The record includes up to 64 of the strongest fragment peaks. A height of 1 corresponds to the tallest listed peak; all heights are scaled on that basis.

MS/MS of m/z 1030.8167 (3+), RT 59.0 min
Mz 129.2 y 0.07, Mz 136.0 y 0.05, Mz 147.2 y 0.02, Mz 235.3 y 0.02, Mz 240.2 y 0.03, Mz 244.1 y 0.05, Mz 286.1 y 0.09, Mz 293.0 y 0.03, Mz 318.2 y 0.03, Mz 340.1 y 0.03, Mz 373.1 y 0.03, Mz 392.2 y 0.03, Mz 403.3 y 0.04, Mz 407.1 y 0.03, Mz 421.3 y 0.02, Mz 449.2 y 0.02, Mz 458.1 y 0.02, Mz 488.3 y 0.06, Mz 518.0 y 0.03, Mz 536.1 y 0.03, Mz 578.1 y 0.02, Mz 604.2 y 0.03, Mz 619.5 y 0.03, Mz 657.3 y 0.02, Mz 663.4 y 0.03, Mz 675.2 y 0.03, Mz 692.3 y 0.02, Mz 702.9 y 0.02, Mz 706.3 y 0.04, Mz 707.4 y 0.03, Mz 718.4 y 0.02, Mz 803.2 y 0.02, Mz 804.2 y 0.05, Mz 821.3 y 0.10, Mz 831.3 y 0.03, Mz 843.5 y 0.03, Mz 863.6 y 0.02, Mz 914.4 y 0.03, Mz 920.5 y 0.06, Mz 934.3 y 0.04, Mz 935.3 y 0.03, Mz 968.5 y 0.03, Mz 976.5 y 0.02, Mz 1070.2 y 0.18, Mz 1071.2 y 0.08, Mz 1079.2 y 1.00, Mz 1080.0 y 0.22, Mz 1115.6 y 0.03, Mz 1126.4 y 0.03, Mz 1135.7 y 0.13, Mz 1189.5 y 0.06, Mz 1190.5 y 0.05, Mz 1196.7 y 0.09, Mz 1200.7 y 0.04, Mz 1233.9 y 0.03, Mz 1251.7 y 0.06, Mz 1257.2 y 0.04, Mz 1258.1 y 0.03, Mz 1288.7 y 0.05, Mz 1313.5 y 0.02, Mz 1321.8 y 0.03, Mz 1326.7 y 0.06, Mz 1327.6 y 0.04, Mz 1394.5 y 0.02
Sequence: ADVYENEIPGGQYTNLHFQAHSMGLGNK - confident, 99%
Formula: C135H200N38O44S
Calculated monoisotopic mass: 3089.4301 Da
Precursor mass error: -0.6 ppm
Matched intensity: 58%
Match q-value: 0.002
Neutral mass: 3089.428 Da
Cleavage: one end was not made by the enzyme
Marked peaks:
ion	m/z
y1 +K	147.2
y3 +GN	318.2
y5 +GL	488.3
y7 +SM	706.3
y8 +H	843.5
y9 +A	914.4
y11 +FQ	1189.5
y12 +H	1326.7
y20^2+	1079.2
y21^2+ +I	1135.7
y23^2+ +NE	1257.2
b3 +ADV	286.1
b4 +Y	449.2
b5 +E	578.1
b6 +N	692.3
b7 +E	821.3
b8 +I	934.3
y1-18	129.2
y20-18^2+	1070.2
b6-17	675.2
Y immonium	136.0
y11 iso1	1190.5
y12 iso1	1327.6

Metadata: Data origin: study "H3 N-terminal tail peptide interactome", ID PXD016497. organism=Xenopus laevis. Protein cleavage by trypsin. Acquired on Orbitrap Fusion with HCD. MS2 resolution: low (0.5 m/z tolerance).